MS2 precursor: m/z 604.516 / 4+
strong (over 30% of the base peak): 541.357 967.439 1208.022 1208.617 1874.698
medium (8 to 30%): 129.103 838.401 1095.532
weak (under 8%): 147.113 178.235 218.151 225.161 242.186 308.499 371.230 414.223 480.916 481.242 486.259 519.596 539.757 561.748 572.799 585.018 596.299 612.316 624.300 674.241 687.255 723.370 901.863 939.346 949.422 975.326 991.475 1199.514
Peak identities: 414.223 = y10^3; 480.916 = y12^3; 541.357 = y4; 612.316 = y10-NH3^2; 674.241 = b6; 975.326 = b9; 1208.022 = prec^2; 1874.698 = b17
Candidates, best first:
  GDRDDDADDAEPDRESDIRPR (60%)

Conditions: The study covers Spodoptera frugiperda and Trichoplusia ni. Conditions of this sample: strain: High Five; material: cells; extract: tryptic peptides, high pH reversed-phase prefractionated; method: MaxQuant Andromeda peak list, HCD FTMS. Cleavage enzyme: trypsin. Where isotope peaks gave a fragment's charge, it was converted to its singly charged m/z.